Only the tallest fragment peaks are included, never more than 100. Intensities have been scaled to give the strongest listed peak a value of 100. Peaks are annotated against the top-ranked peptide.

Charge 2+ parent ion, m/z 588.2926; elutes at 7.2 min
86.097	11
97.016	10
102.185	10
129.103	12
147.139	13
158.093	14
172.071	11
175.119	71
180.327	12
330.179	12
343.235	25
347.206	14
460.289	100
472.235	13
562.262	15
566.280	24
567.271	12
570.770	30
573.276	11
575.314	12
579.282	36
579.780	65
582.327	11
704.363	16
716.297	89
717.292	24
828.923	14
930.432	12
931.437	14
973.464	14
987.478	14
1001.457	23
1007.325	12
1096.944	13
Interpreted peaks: {"y1": 175.12, "y3": 347.21, "y4": 460.29, "y5": 575.31, "y6": 704.36, "b2": 172.07, "b5": 472.24, "b7": 716.30, "b9": 930.43, "b10": 1001.46, "y1-NH3": 158.09, "y3-NH3": 330.18, "y9-NH3": 987.48, "parent-H2O++": 579.28, "parent-NH3++": 579.78, "immonium L/I": 86.10}
Leading candidate: GNGSREDITAR [99%]
Mods: none | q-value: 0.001 | Residues whose order the peaks leave open: G1-N2, G3-R5

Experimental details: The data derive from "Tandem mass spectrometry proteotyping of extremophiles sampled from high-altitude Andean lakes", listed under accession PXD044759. The peptides result from digestion with trypsin. Instrument | Q Exactive HF.